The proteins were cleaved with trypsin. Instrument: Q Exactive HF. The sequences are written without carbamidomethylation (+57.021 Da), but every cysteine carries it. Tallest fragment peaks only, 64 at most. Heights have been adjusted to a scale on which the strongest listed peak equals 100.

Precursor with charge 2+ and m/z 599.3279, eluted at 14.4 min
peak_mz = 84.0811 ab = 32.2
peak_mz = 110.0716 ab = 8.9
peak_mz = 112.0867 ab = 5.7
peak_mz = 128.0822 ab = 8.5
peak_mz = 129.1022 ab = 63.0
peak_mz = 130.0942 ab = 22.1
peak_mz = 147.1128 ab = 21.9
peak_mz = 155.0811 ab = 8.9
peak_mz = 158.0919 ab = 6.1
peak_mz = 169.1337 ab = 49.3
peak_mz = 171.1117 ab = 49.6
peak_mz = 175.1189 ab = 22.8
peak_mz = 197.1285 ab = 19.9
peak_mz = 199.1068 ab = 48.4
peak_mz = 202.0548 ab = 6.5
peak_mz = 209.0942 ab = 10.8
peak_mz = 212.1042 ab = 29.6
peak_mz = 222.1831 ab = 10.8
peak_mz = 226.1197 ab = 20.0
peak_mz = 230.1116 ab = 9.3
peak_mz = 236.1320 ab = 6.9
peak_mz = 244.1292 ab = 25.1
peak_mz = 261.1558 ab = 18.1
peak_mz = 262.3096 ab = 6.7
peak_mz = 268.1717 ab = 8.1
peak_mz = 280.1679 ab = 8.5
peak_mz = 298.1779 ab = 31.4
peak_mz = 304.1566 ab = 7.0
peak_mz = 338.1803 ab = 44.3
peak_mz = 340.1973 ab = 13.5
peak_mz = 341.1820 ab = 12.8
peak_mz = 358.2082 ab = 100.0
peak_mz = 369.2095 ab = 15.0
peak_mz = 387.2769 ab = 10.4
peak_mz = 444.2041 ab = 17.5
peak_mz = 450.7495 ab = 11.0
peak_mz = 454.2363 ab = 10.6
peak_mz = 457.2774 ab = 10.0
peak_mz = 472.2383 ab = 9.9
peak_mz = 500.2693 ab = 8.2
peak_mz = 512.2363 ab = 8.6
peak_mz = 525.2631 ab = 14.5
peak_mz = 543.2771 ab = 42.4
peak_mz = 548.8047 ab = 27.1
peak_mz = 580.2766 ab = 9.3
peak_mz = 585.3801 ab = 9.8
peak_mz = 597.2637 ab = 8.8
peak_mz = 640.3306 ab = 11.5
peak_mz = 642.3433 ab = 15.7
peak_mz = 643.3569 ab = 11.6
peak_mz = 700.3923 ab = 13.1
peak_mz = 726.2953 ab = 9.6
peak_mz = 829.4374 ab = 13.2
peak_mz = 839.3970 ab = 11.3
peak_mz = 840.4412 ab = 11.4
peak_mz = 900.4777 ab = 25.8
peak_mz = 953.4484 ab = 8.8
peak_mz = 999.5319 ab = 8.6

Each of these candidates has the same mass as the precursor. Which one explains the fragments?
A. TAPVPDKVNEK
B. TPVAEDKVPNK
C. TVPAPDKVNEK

B (TPVAEDKVPNK).

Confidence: near certain
Ion assignments: 84.0811 Imm-K-NH3; 129.1022 y1-H2O; 147.1128 y1; 169.1337 internal PV-CO; 171.1117 a2; 197.1285 internal PV; 199.1068 b2; 212.1042 internal PN; 244.1292 y2-NH3; 261.1558 y2; 280.1679 b3-H2O; 298.1779 b3; 340.1973 y3-H2O; 341.1820 y3-NH3; 358.2082 y3; 369.2095 b4; 450.7495 y8 2+; 457.2774 y4; 472.2383 internal EDKV; 500.2693 y9 2+; 512.2363 internal PVAED; 548.8047 y10 2+; 585.3801 y5; 640.3306 internal PVAEDK; 700.3923 y6; 829.4374 y7; 840.4412 b8; 900.4777 y8; 999.5319 y9